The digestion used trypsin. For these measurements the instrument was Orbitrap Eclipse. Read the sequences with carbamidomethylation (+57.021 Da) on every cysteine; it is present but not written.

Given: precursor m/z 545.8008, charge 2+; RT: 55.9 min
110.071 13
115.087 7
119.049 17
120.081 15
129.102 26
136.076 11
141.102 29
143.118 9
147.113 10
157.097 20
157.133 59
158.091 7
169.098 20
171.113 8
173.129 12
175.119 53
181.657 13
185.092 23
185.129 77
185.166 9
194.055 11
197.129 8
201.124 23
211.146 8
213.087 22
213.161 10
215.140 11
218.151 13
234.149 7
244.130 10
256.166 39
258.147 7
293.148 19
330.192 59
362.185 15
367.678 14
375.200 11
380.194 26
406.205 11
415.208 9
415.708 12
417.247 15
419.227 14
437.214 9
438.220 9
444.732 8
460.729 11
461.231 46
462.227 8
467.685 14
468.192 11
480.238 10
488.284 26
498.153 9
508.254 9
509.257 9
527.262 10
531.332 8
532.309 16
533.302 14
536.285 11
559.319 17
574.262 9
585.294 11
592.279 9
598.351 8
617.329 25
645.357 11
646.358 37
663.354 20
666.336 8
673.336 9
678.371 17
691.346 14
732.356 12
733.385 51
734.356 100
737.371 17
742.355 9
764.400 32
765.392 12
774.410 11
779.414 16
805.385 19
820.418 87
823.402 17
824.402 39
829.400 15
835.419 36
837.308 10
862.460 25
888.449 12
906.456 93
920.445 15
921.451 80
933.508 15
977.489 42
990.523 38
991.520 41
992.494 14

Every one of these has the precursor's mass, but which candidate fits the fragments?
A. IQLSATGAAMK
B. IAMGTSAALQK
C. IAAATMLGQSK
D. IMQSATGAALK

C, peptide IAAATMLGQSK. Ion matches (b and y): 2 for A, 4 for B, 11 for C and 2 for D.

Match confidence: 0.99
Identified fragments: y1-H2O 129.10 | y1 147.11 | a2 157.13 | b2 185.13 | y2 234.15 | internal-AAT 244.13 | b3 256.17 | y5-NH3++ 258.15 | y4 419.23 | y9-H2O++ 444.73 | y5 532.31 | y6 663.35 | y7 764.40 | y8 835.42 | y9-H2O 888.45 | y9 906.46 | y10 977.49
Probable co-eluting peptide: VGLSSSALAER/2 at m/z 545.30, with b2 157.10 | y1 175.12 | y3 375.20 | y4 488.28 | y5 559.32 | y7 733.39 | y8 820.42 | y9 933.51 | y10 990.52